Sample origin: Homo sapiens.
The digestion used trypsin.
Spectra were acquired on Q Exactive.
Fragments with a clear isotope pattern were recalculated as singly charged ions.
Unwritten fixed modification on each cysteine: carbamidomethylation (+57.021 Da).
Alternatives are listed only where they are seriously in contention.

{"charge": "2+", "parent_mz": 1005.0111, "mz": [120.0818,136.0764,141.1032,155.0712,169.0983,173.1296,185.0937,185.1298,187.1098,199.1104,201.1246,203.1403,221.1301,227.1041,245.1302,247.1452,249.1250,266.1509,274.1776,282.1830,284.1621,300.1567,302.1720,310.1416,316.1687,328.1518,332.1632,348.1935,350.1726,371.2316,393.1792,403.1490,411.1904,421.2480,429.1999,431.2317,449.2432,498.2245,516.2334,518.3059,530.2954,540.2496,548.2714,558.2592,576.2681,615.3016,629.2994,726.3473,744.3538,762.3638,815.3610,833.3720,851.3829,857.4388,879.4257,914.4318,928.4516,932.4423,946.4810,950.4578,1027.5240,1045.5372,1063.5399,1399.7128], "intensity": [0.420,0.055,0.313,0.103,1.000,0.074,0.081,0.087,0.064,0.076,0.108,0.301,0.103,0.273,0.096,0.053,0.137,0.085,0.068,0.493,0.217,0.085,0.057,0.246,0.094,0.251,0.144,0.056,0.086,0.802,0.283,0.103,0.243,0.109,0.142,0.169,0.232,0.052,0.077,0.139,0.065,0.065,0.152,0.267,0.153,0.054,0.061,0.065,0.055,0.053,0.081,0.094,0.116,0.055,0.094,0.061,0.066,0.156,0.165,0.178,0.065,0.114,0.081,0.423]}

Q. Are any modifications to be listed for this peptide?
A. No, none.

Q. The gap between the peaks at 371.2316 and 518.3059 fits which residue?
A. Taking the difference yields 147.0743, in agreement with phenylalanine (F), residue mass 147.0684.

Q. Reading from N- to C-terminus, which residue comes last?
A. Alanine (A).

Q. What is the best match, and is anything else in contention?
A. VTTFVSEDALPETTFPALA - 99%

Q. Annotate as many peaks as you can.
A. imm. F (120.0818); a2 (173.1296); y2-H2O (185.1298); b2 (201.1246); y2 (203.1403); y3 (274.1776); ALP internal (282.1830); b3-H2O (284.1621); DAL internal (300.1567); b3 (302.1720); PET-H2O internal (310.1416); FPA internal (316.1687); PET internal (328.1518); TTF-H2O internal (332.1632); TFV internal (348.1935); TTF internal (350.1726); y4 (371.2316); SEDA internal (403.1490); a4 (421.2480); EDAL internal (429.1999); b4-H2O (431.2317); b4 (449.2432); y5 (518.3059); b5-H2O (530.2954); PETTF internal (576.2681); b8 (879.4257); b9-H2O (932.4423); b9 (950.4578); b10-H2O (1045.5372); b10 (1063.5399)